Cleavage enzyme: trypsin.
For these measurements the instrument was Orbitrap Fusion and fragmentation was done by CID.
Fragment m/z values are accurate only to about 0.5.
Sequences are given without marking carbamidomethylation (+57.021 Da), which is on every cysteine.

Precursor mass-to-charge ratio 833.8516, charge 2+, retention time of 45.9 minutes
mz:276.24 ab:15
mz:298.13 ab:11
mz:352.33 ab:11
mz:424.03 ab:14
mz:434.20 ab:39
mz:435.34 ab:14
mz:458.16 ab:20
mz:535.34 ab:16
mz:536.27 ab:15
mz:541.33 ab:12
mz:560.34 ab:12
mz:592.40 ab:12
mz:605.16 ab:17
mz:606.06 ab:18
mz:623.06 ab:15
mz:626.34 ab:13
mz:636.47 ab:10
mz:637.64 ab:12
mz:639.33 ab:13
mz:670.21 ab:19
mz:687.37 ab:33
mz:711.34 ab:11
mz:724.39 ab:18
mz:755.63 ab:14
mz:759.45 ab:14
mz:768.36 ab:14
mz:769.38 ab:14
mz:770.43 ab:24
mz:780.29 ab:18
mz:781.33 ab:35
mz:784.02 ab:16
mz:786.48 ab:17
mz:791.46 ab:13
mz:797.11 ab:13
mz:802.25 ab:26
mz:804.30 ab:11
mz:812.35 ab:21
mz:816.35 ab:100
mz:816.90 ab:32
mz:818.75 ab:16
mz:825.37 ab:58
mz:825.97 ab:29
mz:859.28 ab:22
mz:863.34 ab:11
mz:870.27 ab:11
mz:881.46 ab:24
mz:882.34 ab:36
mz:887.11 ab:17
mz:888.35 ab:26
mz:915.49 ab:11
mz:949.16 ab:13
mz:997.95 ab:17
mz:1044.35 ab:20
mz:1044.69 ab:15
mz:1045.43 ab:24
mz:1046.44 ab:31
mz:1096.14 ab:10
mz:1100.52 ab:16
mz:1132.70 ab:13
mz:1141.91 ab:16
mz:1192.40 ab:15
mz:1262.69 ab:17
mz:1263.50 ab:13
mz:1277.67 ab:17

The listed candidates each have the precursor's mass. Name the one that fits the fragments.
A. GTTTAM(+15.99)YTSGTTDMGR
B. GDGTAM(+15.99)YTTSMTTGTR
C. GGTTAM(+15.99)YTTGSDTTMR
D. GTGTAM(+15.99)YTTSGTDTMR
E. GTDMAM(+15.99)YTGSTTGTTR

E, namely GTDMAM(+15.99)YTGSTTGTTR.

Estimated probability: 90%
Close rivals: GTDM(+15.99)AMYTGSTTGTTR, 5%
Explained peaks for the first candidate:
  276.24 y2
  434.20 y4
  535.34 y5
  636.47 y6
  780.29 y8
  881.46 y9
  1044.35 y10
  1262.69 y12
  623.06 b6
  887.11 b8
  458.16 b5-H2O
  605.16 b6-H2O
  768.36 b7-H2O
  435.34 y4 isotope
  1263.50 y12 isotope